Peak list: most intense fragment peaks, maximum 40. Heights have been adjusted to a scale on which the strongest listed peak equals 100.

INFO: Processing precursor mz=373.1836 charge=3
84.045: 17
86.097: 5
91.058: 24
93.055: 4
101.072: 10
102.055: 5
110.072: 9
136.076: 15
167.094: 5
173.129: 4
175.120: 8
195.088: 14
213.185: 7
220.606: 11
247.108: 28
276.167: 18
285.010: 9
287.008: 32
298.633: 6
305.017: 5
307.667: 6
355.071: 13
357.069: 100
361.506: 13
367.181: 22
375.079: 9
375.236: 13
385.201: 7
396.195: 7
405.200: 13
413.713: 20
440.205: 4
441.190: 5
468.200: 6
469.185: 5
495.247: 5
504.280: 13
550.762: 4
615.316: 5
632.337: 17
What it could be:
* QYGHQEVTR (99%)
PTMs: none
Elemental formula: C47H72N16O16
Explained intensity: 42%
Cleavages seen: 8 of 8
Order not shown by the fragments: none
Ions assigned:
* 84.045 = imm E-H2O
* 101.072 = a1
* 102.055 = imm E
* 110.072 = imm H
* 136.076 = imm Y
* 175.120 = y1
* 276.167 = y2
* 298.633 = b5-H2O^2
* 307.667 = y5-H2O^2
* 367.181 = precursor-H2O^3
* 375.236 = y3
* 385.201 = y6^2
* 405.200 = y7-NH3^2
* 413.713 = y7^2
* 468.200 = b4-H2O
* 469.185 = b4-NH3
* 495.247 = y8^2
* 504.280 = y4
* 615.316 = y5-NH3
* 632.337 = y5

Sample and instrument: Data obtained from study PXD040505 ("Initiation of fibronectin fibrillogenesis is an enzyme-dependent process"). Organism of origin: Homo sapiens. The peptides come from proteins digested with trypsin. The peptide ions were fragmented by HCD.